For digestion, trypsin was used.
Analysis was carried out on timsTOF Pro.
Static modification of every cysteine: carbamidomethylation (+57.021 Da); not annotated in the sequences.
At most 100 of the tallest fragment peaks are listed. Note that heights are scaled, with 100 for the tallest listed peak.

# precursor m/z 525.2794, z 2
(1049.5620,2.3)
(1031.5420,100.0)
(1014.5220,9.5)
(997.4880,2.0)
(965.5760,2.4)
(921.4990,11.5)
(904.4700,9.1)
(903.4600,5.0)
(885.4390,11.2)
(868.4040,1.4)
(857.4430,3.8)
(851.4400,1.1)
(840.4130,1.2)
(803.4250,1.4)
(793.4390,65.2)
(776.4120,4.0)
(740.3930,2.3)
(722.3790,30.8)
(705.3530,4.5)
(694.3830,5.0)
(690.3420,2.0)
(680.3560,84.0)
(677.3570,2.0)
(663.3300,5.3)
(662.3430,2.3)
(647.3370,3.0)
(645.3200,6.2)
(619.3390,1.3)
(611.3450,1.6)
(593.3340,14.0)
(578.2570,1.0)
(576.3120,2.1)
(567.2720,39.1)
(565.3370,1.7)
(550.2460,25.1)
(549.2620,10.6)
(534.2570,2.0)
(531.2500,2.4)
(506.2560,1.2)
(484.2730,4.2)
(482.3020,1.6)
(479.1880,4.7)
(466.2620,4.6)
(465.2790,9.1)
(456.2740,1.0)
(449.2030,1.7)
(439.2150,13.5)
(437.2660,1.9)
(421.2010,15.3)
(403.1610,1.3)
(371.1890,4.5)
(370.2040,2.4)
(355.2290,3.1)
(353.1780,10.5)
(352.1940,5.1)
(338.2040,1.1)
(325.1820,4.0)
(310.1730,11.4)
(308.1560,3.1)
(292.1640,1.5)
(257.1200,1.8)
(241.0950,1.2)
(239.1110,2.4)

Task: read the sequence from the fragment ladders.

The neutral mass is 1048.544 Da for the 2+ precursor at m/z 525.2794.

y series, read from the C-terminus, starting from water plus a proton (19.018):
y2 310.1730: +291.1552 = a gap, perhaps K + Y
y3 439.2150: +129.0420 = E
y4 567.2720: +128.0570 = Q
y5 680.3560: +113.0840 = L/I
y6 793.4390: +113.0830 = L/I
y7 921.4990: +128.0600 = Q
The gap from the last y ion to the whole peptide (MH+) is 128.05, which corresponds to Q

b series, read from the N-terminus, beginning at a proton (1.007):
b2 257.1200: +256.1127 = possibly Q + Q
b3 370.2040: +113.0840 = L/I
b5 611.3450: +241.1410 = a gap, perhaps L/I + Q
b6 740.3930: +129.0480 = E
Subtract the last b ion from the whole peptide (MH+, less water): 291.15 = a gap, perhaps K + Y

That gives QQLLQE{291.1552}; these steps do not settle the rest. I and L are not distinguished.

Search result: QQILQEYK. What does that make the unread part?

YK weighs 291.158, for the gap of 291.1552.
Total: 1048.555 Da calculated, 1048.544 Da from the precursor.

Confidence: 0.99
Peak annotations: y2 at 310.1730; y3 at 439.2150; y4 at 567.2720; y5 at 680.3560; y6 at 793.4390; y7 at 921.4990; b2 at 257.1200; b3 at 370.2040; b5 at 611.3450; b6 at 740.3930; y2-H2O at 292.1640; y3-H2O at 421.2010; y4-H2O at 549.2620; y4-NH3 at 550.2460; y5-H2O at 662.3430; y5-NH3 at 663.3300; y6-NH3 at 776.4120; y7-NH3 at 904.4700; b2-H2O at 239.1110; b3-H2O at 352.1940; b3-NH3 at 353.1780; b4-H2O at 465.2790; b4-NH3 at 466.2620; b5-H2O at 593.3340; b6-H2O at 722.3790; b7-H2O at 885.4390; int. QIL at 355.2290; int. LQE at 371.1890; int. ILQE at 484.2730